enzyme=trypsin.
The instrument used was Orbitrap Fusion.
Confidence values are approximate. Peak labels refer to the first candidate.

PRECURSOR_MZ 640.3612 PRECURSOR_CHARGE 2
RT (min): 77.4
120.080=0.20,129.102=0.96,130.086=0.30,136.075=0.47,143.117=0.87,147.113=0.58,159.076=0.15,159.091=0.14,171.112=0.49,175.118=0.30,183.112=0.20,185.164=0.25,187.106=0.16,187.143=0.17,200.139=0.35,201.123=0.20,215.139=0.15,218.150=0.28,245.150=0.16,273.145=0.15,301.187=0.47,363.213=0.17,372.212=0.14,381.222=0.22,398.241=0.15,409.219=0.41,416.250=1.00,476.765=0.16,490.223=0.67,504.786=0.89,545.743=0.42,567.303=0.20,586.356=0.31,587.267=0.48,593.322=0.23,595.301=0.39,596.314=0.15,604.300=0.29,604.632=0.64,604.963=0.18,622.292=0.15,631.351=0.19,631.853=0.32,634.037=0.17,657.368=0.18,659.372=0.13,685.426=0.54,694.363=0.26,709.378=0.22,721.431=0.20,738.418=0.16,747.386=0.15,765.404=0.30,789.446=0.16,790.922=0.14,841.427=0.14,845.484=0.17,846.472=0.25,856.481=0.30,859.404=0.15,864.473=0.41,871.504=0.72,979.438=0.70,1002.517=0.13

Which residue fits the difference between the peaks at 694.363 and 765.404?
A gap of 71.041 fits alanine (A), residue mass 71.037.

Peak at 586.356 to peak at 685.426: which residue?
Between the peaks lies a gap of 99.070, matching valine (V), for which the residue mass is 99.068.

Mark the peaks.
147.11: y1 +K, 218.15: y2 +A, 416.25: y4 +PT, 586.36: y6 +AV, 685.43: y7 +V, 871.50: y8 +W, 504.79: y9^2 +H, 159.08: b2 +GT, 409.22: b4 +IH, 595.30: b5 +W, 694.36: b6 +V, 765.40: b7 +A, 864.47: b8 +V, 567.30: b11^2 +PTA, 129.10: y1-H2O, 130.09: y1-NH3, 200.14: y2-H2O, 201.12: y2-NH3, 301.19: y3-H2O, 398.24: y4-H2O, 381.22: a4, 631.35: p-H2O^2, 631.85: p-NH3^2, 143.12: internal VA-CO, 171.11: internal VA, 187.14: internal TI-CO, 215.14: internal TI, 159.09: imm W

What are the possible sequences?
GTIHWVAVPTAK (prob. 0.99)

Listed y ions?
y1, y2, y4, y6, y7, y8 and y9.

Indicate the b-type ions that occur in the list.
b2, b4, b5, b6, b7, b8 and b11.